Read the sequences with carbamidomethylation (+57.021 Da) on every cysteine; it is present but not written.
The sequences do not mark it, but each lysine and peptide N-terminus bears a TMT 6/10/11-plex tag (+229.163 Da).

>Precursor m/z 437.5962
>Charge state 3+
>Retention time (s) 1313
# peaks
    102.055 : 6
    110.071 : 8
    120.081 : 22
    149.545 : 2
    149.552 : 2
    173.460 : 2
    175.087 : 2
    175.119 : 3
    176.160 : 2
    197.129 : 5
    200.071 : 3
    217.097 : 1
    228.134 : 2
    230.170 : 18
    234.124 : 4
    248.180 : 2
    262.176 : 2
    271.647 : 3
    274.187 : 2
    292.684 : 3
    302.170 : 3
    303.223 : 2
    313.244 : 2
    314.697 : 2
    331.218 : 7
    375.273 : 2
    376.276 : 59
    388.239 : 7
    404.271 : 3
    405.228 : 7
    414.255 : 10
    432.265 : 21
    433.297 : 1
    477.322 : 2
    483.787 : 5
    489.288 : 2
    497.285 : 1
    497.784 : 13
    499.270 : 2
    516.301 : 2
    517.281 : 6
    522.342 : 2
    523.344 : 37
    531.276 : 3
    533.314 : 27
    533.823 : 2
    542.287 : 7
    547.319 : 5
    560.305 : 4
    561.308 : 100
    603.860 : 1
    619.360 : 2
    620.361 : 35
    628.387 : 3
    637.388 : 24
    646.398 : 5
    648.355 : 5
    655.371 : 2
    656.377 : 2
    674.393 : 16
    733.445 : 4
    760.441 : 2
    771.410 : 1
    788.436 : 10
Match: TTEINFK
Assignment confidence: confident
Modified residues: only the fixed ones
Cleavages seen: 6 of 6
Observed mass: 1309.767 Da
Order taken from the database: none
Matched peaks:
376.28 → y1
523.34 → y2
262.18 → y2²⁺
637.39 → y3
331.22 → b1
432.27 → b2
561.31 → b3
674.39 → b4
788.44 → b5
620.36 → y3-NH3
733.45 → y4-NH3
414.26 → b2-H2O
656.38 → b4-H2O
771.41 → b5-NH3
303.22 → a1
404.27 → a2
533.31 → a3
646.40 → a4
760.44 → a5
228.13 → internal-IN
102.06 → imm E
120.08 → imm F
230.17 → whole tag

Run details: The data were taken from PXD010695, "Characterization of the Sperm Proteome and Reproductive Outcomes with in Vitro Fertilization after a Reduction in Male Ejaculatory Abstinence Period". The sample was prepared from Homo sapiens. Sample details: material: sperm from semen; clinical group: normal. The proteins had been digested by trypsin. Acquisition: HCD on Orbitrap Fusion.